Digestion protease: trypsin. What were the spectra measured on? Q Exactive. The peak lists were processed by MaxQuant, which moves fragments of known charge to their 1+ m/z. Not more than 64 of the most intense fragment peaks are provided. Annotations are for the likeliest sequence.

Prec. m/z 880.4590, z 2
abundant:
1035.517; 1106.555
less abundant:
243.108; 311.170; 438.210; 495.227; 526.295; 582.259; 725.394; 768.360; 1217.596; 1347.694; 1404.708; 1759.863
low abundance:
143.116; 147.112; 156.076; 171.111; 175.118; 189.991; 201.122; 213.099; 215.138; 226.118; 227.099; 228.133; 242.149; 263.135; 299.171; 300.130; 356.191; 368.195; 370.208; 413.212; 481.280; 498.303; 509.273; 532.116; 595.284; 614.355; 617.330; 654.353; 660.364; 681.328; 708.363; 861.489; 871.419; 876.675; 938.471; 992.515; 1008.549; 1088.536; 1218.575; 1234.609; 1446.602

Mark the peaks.
- IG-CO internal, 143.116
- y1+, 156.076
- IG internal, 171.111
- LS internal, 201.122
- y2+, 213.099
- PQ internal, 226.118
- QI internal, 242.149
- b3+, 243.108
- GQI internal, 299.171
- b4+, 356.191
- GLQA internal, 370.208
- b5+, 413.212
- y4+, 438.210
- y5+, 495.227
- a6+, 498.303
- b6-NH3+, 509.273
- b6+, 526.295
- y6+, 582.259
- b7+, 654.353
- y7+, 681.328
- b8-NH3+, 708.363
- b8+, 725.394
- y8+, 768.360
- y10+, 938.471
- y11+, 1035.517
- y12-H2O+, 1088.536
- y12+, 1106.555
- y13-NH3+, 1217.596
- y13+, 1234.609
- y14+, 1347.694
- y15+, 1404.708

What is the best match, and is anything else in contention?
GGQIGLQAPGLSVSGPQGH
Posterior probability: 0.99

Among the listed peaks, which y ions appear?
y1, y2, y4, y5, y6, y7, y8, y10, y11, y12, y13, y14 and y15.

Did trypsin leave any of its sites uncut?
None present.